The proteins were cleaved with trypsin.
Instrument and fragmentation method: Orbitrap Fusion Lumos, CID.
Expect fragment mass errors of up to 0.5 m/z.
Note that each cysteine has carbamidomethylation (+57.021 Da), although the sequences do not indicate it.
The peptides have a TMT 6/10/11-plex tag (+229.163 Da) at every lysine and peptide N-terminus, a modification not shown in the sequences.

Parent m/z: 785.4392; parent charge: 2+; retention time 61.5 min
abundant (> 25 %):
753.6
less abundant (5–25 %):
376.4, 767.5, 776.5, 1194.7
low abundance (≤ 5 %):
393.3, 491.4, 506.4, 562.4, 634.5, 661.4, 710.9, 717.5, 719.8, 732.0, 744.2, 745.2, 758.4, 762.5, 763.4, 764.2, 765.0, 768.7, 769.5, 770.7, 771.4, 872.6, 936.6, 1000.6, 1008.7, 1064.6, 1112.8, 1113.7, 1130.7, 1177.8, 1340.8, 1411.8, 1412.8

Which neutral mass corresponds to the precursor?
1568.864 Da, calculated as (m/z − 1.00728) × 2.

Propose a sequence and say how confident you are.
YLGAM[+15.9949]QVADK
Confidence: very high, 99%
Alternatives: none found

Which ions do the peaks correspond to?
y1+ at 376.4; y2+ at 491.4; y3+ at 562.4; y8+ at 1064.6; b1+ at 393.3; b2+ at 506.4; b7+ at 1008.7; b9+ at 1194.7; a5+ at 753.6; prec-H2O++ at 776.5

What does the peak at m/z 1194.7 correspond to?
At m/z 1194.7: b9+, corresponding to the first 9 residues (YLGAMQVAD), charge 1+.

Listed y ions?
y1, y2, y3 and y8.

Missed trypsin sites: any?
Count: 0.